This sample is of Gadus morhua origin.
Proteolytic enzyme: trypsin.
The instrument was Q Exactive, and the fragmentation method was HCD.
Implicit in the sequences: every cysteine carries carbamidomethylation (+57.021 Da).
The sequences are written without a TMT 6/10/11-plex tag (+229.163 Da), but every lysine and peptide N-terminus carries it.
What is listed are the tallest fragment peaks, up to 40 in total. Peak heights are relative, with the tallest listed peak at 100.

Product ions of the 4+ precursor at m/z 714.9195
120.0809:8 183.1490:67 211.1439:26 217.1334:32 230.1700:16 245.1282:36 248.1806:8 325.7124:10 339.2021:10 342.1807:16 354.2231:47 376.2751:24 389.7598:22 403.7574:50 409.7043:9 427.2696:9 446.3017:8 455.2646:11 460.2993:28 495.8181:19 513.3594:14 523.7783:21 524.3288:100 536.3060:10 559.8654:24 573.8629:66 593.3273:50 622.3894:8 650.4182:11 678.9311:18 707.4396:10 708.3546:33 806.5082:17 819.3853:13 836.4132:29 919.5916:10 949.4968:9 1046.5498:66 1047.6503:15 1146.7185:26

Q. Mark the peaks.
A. 524.33 b9 2+ | 183.15 int(PI-CO) | 573.86 b10 2+ | 1046.55 y7 | 403.76 b6 2+ | 593.33 y3 | 354.22 b5 2+ | 245.13 int(PF) | 708.35 y4 | 217.13 int(PF-CO) | 836.41 y5 | 460.30 b7 2+ | 1146.72 b10 | 211.14 int(PI) | 376.28 y1 | 523.78 y7 2+ | 495.82 b8 2+ | 678.93 b12 2+ | 806.51 b6 | 230.17 cleaved tag | 342.18 int(PFP) | 1047.65 b9 | 513.36 b3 | 819.39 y5-NH3 | 455.26 int(PIPF) | 650.42 b4 | 707.44 b5 | 919.59 b7 | 339.20 int(PIQ) | 536.31 y2 | 325.71 b4 2+ | 409.70 y5-H2O 2+ | 949.50 y6 | 622.39 b11 2+ | 120.08 immonium F

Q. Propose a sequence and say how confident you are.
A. AIVHGVIAGVPIPFPIPIQDGCK
ID confidence: confident

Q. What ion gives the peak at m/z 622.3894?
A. The m/z 622.3894 peak is b11 2+, meaning the first 11 residues (AIVHGVIAGVP), charge 2+.

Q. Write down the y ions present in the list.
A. y1, y2, y3, y4, y5, y6 and y7.

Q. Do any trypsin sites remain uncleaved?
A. The peptide contains none.